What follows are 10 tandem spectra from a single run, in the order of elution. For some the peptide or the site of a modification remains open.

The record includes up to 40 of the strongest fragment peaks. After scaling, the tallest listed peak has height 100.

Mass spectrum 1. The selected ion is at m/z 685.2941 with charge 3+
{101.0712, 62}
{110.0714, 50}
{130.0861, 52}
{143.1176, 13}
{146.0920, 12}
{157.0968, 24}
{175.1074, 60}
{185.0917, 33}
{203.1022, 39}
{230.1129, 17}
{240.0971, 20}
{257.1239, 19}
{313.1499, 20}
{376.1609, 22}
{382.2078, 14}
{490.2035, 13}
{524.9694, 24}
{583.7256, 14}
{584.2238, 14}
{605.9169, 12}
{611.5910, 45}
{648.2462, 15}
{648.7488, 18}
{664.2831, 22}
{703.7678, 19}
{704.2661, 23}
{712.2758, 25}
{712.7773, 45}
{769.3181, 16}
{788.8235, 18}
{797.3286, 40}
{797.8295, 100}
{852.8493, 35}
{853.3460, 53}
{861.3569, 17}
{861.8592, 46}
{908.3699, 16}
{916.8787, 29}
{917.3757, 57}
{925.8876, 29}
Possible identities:
- TTQQGIQEC(cam)REAC(cam)GGHGY via the M+2 peak (highly likely, 90%)
Chemical formula: C81H126N28O31S2
Labelled peaks: 797.8295 y14 2+ isotope; 101.0712 Imm-Q; 175.1074 a2; 917.3757 y16-NH3 2+ isotope; 853.3460 y15-NH3 2+ isotope; 110.0714 Imm-H; 861.8592 y15 2+ isotope; 712.7773 y12 2+ isotope; 797.3286 y14 2+; 203.1022 b2; 852.8493 y15-NH3 2+; 185.0917 b2-H2O; 916.8787 y16-NH3 2+; 712.2758 y12 2+; 704.2661 y12-NH3 2+ isotope; 376.1609 y3; 313.1499 b3-H2O; 703.7678 y12-NH3 2+; 648.7488 y11 2+ isotope; 861.3569 y15 2+; 648.2462 y11 2+; 584.2238 y10 2+ isotope; 583.7256 y10 2+; 490.2035 y5

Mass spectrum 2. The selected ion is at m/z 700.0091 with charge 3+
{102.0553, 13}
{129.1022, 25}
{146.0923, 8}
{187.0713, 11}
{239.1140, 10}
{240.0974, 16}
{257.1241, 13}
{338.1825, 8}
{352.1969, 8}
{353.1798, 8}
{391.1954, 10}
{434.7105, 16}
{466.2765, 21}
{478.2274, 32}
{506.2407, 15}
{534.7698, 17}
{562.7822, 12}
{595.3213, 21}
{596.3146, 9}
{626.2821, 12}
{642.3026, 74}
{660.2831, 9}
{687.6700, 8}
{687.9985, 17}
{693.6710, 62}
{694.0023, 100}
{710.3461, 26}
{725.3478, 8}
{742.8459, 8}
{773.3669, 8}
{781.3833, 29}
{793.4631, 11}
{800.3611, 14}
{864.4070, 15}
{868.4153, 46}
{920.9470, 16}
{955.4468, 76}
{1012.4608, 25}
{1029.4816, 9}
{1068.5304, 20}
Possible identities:
- QQLKDETGELSSADEKRY via the M+1 peak (almost certain, 99%)
Chemical formula: C87H141N25O35
Labelled peaks: 694.0023 precursor-NH3 3+; 955.4468 y8; 693.6710 precursor-H2O 3+; 868.4153 y7; 478.2274 y8 2+; 781.3833 y6; 710.3461 y5; 1012.4608 b9-NH3; 595.3213 y4; 466.2765 y3; 1068.5304 y9; 534.7698 y9 2+; 920.9470 y16 2+; 434.7105 y7 2+; 240.0974 b2-NH3; 864.4070 y15 2+; 506.2407 b9-H2O 2+; 800.3611 y14 2+; 257.1241 b2; 102.0553 Imm-E; 562.7822 b10-H2O 2+; 187.0713 internal GE; 239.1140 b2-H2O; 391.1954 y6 2+; 1029.4816 b9; 352.1969 b3-H2O; 338.1825 y2; 353.1798 b3-NH3; 742.8459 y13 2+; 725.3478 b6-NH3

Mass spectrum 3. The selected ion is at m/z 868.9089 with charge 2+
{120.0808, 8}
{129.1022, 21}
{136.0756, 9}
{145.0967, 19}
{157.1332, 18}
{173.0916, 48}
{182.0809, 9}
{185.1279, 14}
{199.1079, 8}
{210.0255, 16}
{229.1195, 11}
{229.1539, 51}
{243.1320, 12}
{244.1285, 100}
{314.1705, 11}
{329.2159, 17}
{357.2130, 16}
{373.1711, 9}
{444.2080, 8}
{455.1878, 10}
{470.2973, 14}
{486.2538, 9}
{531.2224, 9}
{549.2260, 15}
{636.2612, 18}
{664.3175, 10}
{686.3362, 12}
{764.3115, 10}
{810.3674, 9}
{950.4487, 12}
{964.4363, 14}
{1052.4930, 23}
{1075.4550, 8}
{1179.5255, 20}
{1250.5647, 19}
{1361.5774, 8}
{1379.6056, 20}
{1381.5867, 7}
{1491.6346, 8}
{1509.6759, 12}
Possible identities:
- TAAIEASQSLQSHTEY via the M+1 peak (almost certain, 99%)
Chemical formula: C73H114N20O29
Labelled peaks: 244.1285 b3; 173.0916 b2; 1179.5255 y10; 1379.6056 y12; 1250.5647 y11; 145.0967 a2; 157.1332 internal AI-CO; 636.2612 y5; 329.2159 a4; 357.2130 b4; 549.2260 y4; 185.1279 internal AI; 964.4363 y8; 243.1320 internal IE; 314.1705 internal AIE; 455.1878 internal SHTE; 182.0809 y1; 486.2538 b5; 136.0756 Imm-Y; 531.2224 y4-H2O

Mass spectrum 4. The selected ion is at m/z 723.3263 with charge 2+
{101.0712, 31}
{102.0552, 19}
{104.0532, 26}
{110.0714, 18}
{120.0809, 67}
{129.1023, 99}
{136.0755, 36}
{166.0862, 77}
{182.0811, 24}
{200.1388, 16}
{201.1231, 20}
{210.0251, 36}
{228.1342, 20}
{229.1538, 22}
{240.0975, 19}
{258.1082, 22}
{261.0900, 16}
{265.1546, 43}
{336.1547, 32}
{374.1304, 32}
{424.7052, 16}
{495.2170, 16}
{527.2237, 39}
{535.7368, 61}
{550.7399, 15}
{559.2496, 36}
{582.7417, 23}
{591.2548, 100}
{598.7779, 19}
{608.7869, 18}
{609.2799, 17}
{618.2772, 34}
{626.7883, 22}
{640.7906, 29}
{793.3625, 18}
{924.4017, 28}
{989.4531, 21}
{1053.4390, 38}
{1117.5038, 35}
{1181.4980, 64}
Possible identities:
- KKMEM(ox)EMEQVF (about even, 50%)
- KKM(ox)EMEMEQVF (about even, 45%)
Labelled peaks, assuming the first: 591.2548 b9 2+; 166.0862 y1; 120.0809 Imm-F; 1181.4980 b9; 265.1546 y2; 527.2237 b8 2+; 1053.4390 b8; 1117.5038 b9-CH4SO; 101.0712 Imm-Q; 640.7906 b10 2+; 924.4017 b7; 104.0532 Imm-M; 582.7417 b9-NH3 2+; 258.1082 internal EQ; 228.1342 internal QV; 102.0552 Imm-E; 240.0975 internal EQ-H2O; 793.3625 b6; 261.0900 internal ME; 200.1388 internal QV-CO

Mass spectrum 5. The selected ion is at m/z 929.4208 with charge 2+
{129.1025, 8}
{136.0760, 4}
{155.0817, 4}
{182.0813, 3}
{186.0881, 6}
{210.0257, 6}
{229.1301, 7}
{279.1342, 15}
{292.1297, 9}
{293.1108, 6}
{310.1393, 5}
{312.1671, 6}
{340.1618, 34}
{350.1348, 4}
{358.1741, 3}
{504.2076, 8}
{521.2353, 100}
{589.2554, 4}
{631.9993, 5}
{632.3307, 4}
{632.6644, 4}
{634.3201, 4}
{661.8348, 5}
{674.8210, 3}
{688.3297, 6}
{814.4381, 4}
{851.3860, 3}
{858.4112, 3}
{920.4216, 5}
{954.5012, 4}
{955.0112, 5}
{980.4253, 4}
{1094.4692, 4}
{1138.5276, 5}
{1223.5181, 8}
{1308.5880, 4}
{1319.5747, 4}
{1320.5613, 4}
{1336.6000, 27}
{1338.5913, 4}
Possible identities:
- KSGNSDVYENEIPGGQY via the M+1 peak (highly likely, 90%)
Chemical formula: C79H117N21O31
Labelled peaks: 521.2353 y5; 340.1618 internal PGGQ; 1336.6000 b12; 292.1297 y2-H2O; 1223.5181 b11; 504.2076 y5-NH3; 688.3297 b7; 293.1108 y2-NH3; 186.0881 internal GQ; 310.1393 y2; 980.4253 b9; 136.0760 Imm-Y; 350.1348 y3-NH3; 1094.4692 b10; 1319.5747 b12-NH3; 155.0817 internal PG; 634.3201 y6; 589.2554 b6; 851.3860 b8; 182.0813 y1

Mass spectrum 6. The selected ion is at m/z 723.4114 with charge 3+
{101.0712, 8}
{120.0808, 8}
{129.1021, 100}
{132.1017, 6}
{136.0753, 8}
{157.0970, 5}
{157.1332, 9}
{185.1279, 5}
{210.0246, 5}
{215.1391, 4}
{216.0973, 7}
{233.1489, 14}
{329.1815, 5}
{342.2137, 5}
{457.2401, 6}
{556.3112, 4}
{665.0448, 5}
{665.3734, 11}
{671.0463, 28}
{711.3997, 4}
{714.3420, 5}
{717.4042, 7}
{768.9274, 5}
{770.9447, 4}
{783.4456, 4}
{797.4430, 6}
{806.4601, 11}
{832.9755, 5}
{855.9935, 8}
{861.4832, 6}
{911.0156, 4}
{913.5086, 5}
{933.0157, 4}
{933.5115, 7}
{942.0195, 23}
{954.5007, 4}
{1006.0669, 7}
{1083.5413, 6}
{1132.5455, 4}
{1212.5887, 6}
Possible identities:
- GVKGDVAVVRINSPNSKVNTL via the M+1 peak (almost certain, 99%)
Chemical formula: C93H163N29O30
Labelled peaks: 129.1021 a2; 671.0463 y19 3+; 942.0195 y18 2+; 233.1489 y2; 806.4601 y15 2+; 855.9935 y16 2+; 933.5115 y18-NH3 2+; 717.4042 precursor-NH3 3+; 216.0973 internal NT; 1006.0669 y19 2+; 797.4430 b16 2+; 457.2401 b5; 132.1017 y1; 861.4832 b17 2+; 913.5086 y17 2+; 342.2137 b4; 329.1815 y3-H2O; 157.0970 b2; 556.3112 b6; 911.0156 b18 2+; 215.1391 y2-H2O; 933.0157 y18-H2O 2+; 770.9447 y14 2+

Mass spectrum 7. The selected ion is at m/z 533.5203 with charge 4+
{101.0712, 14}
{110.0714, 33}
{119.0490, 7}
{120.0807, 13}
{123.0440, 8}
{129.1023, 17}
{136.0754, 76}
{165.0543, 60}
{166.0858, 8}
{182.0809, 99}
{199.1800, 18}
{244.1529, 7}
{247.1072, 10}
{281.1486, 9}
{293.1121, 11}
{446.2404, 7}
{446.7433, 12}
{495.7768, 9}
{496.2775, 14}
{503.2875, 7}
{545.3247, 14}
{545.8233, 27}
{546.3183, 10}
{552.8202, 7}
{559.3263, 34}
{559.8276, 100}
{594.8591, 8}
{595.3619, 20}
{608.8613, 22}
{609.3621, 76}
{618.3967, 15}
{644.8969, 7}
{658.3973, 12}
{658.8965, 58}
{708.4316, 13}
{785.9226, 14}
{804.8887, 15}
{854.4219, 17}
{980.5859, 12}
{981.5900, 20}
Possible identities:
- KKTFLPEMSEKC(cam)EVLQY via the M+1 peak (highly likely, 90%)
Chemical formula: C95H152N22O29S2
Labelled peaks: 182.0809 y1; 136.0754 Imm-Y; 854.4219 b14 2+; 129.1023 b2 2+; 618.3967 b5; 804.8887 b13 2+; 101.0712 Imm-Q; 120.0807 Imm-F; 293.1121 y2-NH3; 244.1529 b4-H2O 2+

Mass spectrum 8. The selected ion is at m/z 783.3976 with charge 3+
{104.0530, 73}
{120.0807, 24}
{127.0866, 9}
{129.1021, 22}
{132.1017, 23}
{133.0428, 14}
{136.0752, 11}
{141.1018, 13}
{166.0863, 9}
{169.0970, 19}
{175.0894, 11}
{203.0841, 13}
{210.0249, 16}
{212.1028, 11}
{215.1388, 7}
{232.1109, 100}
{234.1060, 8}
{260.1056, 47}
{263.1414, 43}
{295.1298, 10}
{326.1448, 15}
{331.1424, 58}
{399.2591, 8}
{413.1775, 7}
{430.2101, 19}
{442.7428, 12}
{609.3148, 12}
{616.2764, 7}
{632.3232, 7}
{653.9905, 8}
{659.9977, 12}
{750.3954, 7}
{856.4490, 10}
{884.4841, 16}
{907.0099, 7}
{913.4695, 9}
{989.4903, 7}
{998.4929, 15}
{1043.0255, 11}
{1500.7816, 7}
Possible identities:
- C(cam)VAVADAKKSLELNPNNSTAML via the M+2 peak (about even, 40%)
- C(cam)VAVADAKKSLELNPN(deam)NSTAML via the M+1 peak (less likely, 25%)
- C(cam)VAVADAKKSLELNPNN(deam)STAML via the M+1 peak (less likely, 15%)
- C(cam)VAVADAKKSLELN(deam)PNNSTAML via the M+1 peak (less likely, 10%)
Labelled peaks, assuming the first: 232.1109 a2; 104.0530 Imm-M; 331.1424 b3; 260.1056 b2; 263.1414 y2; 132.1017 y1; 430.2101 b4; 326.1448 internal NPN; 998.4929 b19-NH3 2+; 133.0428 a1; 203.0841 internal AM; 212.1028 internal NP; 175.0894 internal AM-CO; 750.3954 b14 2+; 616.2764 b6; 413.1775 internal PNNS

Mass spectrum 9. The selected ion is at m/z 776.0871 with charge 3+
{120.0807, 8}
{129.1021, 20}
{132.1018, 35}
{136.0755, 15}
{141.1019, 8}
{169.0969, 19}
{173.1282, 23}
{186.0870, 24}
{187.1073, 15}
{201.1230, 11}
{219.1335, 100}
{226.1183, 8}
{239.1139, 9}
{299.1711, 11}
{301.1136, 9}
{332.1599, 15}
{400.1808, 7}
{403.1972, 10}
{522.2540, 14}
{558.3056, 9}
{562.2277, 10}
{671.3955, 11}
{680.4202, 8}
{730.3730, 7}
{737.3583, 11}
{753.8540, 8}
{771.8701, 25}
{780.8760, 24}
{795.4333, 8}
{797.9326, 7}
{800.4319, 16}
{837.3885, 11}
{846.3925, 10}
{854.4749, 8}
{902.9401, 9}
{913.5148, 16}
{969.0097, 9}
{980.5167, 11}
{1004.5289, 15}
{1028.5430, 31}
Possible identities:
- ANIKMLEIDPQKVNIN(deam)GGAVSL via the M+1 peak (highly likely, 90%)
Chemical formula: C101H173N27O33S
Labelled peaks: 219.1335 y2; 132.1018 y1; 1028.5430 b9; 186.0870 b2; 169.0969 internal VS-H2O; 800.4319 b7; 913.5148 b8; 1004.5289 b19 2+; 187.1073 internal VS; 201.1230 y2-H2O; 671.3955 b6; 299.1711 b3; 969.0097 b18 2+; 301.1136 internal N(deam)GGA; 558.3056 b5; 226.1183 internal PQ; 854.4749 b15 2+; 400.1808 internal NIN(deam)G; 797.9326 b14 2+

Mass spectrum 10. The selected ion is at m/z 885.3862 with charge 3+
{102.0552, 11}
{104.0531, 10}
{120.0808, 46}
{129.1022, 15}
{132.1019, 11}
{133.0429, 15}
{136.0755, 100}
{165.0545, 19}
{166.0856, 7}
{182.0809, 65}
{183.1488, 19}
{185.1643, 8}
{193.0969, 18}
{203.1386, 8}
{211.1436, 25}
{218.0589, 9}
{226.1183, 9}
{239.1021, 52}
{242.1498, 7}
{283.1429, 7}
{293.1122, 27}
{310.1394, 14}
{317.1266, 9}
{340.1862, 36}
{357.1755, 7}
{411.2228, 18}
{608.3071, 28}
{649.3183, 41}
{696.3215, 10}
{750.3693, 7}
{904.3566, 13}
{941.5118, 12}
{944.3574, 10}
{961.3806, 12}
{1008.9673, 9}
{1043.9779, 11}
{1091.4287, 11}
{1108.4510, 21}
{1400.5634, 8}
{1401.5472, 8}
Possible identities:
- VIC(cam)C(cam)EGNAGFYEVGC(cam)VSTPLEAGY via the M+2 peak (highly likely, 90%)
Chemical formula: C114H170N28O39S3
Labelled peaks: 136.0755 Imm-Y; 182.0809 y1; 239.1021 y2; 120.0808 Imm-F; 649.3183 y6; 340.1862 internal PLE; 293.1122 internal YE; 211.1436 internal PL; 1108.4510 b10; 183.1488 internal PL-CO; 411.2228 internal PLEA; 133.0429 Imm-C(cam); 310.1394 y3; 904.3566 b8; 961.3806 b9; 102.0552 Imm-E; 1091.4287 b10-NH3; 944.3574 b9-NH3; 218.0589 internal GC(cam); 317.1266 internal VGC(cam); 185.1643 a2; 1400.5634 b12; 750.3693 y7

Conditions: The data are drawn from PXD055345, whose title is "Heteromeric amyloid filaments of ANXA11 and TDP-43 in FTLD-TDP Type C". Sample source (organism): Homo sapiens. Cleaved with chymotrypsin. Acquisition: HCD on Q Exactive Plus.